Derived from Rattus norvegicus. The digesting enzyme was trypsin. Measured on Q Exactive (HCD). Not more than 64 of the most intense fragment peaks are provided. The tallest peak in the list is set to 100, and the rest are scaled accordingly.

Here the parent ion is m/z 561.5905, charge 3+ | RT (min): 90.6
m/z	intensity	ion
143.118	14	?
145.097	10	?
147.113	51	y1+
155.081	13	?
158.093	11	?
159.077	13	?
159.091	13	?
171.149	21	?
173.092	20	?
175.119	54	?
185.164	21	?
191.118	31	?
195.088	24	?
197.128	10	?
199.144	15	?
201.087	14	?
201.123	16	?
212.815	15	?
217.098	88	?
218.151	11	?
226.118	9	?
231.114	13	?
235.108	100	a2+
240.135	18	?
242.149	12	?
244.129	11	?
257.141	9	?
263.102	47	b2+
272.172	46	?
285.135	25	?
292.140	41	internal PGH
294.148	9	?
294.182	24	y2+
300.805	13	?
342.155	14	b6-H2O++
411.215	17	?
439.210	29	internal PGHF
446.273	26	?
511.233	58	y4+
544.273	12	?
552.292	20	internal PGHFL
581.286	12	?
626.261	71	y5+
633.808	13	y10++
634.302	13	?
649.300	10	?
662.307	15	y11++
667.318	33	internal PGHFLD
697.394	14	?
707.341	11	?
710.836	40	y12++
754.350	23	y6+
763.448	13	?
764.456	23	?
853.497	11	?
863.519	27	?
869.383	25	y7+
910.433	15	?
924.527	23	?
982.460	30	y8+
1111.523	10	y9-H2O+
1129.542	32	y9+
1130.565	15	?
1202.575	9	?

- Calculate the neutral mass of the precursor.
  With 1.00728 as the proton mass, (m/z − 1.00728) × 3 = 1681.750 Da.

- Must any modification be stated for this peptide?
  Reportable modification: yes; deamidation on N10 and carbamidomethylation on C12.

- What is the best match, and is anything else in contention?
  - FDPGHFLDKN[+0.9840]GC[+57.0215]FK: 99%

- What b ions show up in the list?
  b2.

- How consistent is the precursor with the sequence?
  The m/z calculates to 561.5926, so the error is -3.7 ppm.

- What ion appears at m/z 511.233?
  mz=511.233; ion=y4+; description=the last 4 residues (GCFK), charge 1+